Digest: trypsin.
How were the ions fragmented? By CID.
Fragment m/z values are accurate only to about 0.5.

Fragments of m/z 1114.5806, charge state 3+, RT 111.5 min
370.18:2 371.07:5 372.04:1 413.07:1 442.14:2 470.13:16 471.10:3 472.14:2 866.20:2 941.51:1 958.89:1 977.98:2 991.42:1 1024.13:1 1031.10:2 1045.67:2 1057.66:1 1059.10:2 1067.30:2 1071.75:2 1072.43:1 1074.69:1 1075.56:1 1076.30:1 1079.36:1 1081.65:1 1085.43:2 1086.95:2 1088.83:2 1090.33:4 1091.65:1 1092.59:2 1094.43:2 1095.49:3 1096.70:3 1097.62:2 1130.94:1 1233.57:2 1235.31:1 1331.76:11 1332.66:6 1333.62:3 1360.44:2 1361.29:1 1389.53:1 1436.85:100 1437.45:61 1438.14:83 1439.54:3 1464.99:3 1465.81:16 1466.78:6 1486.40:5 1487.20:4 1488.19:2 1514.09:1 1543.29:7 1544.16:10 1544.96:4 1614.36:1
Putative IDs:
  [+57.0215]-AQNVPLPVSTLVEFVIAATDC[+57.0215]TAKEVTDPAK, 40%
Observed mass: 3340.720 Da
Peak assignments:
  371.07 b3
  372.04 b3 13C
  470.13 b4
  471.10 b4 13C
  1233.57 y23^2
  1331.76 y25^2
  1436.85 y27^2
  1486.40 y28^2
  1543.29 y29^2